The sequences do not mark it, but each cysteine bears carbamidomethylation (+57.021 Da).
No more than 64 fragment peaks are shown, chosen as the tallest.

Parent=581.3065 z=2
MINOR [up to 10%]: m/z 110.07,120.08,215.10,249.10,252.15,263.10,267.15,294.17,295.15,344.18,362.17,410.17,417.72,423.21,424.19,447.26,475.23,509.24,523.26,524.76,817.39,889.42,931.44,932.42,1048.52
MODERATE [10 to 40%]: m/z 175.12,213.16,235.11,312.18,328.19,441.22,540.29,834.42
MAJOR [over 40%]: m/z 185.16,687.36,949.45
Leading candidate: LVDFFVEHR (99%)
PTMs: none
Formula: C55H80N14O14
Theoretical neutral mass: 1160.5978 Da
Mass error: +0.5 ppm
Bonds covered: 8 of 8
From protein: Alpha-N-acetylneuraminate alpha-2,8-sialyltransferase ST8SIA3 (ST8SIA3, O43173)
Protein's organism: Homo sapiens
Precursor neutral mass: 1160.598 Da
Explained peaks: 175.12: y1 +R, 312.18: y2 +H, 441.22: y3 +E, 540.29: y4 +V, 687.36: y5 +F, 344.18: y5++, 834.42: y6 +F, 417.72: y6++, 949.45: y7 +D, 475.23: y7++, 1048.52: y8 +V, 524.76: y8++, 213.16: b2 +LV, 328.19: b3 +D, 294.17: y2-H2O, 423.21: y3-H2O, 424.19: y3-NH3, 523.26: y4-NH3, 817.39: y6-NH3, 931.44: y7-H2O, 932.42: y7-NH3, 185.16: a2, 215.10: int(VD), 235.11: int(DF-CO), 263.10: int(DF), 362.17: int(VDF), 410.17: int(DFF), 509.24: int(VDFF), 110.07: immonium H, 120.08: immonium F

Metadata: The origin of the sample is Homo sapiens. Fragmentation = HCD.